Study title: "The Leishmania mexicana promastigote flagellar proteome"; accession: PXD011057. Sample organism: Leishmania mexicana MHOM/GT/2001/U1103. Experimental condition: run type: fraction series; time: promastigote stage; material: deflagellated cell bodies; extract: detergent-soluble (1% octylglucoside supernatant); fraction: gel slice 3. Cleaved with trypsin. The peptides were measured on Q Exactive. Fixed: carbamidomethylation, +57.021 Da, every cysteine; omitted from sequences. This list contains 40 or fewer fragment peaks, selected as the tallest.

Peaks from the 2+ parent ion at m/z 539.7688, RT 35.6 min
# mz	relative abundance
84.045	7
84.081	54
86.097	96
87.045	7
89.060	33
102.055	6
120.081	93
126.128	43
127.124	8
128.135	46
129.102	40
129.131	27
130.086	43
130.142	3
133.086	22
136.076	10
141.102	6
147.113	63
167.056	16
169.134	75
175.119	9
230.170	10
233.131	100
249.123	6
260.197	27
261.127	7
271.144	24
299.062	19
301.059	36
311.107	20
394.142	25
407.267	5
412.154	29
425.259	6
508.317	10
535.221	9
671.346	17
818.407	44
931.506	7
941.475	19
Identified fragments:
m/z 147.113: y1
m/z 260.197: y2
m/z 407.267: y3
m/z 508.317: y4
m/z 671.346: y5
m/z 818.407: y6
m/z 931.506: y7
m/z 261.127: b2
m/z 129.102: y1-18
m/z 130.086: y1-17
m/z 233.131: a2
m/z 249.123: internal TF
m/z 311.107: internal FM[Dioxidation]
m/z 394.142: internal FM[Dioxidation]T-18
m/z 412.154: internal FM[Dioxidation]T
m/z 84.081: immonium K-17
m/z 86.097: immonium L/I
m/z 120.081: immonium F
Suggested sequence: M[Oxidation]LFM[Dioxidation]TFLK
Reliability: fairly confident, 90%
Not ruled out: none found
PTMs: oxidation on M1 and dioxidation on M4
Formula: C50H79N9O13S2
Theoretical neutral mass: 1077.5239 Da
Backbone bonds with an ion: 7 of 7
Species: Leishmania mexicana
Neutral mass: 1077.523 Da
Residues the ladder does not order: none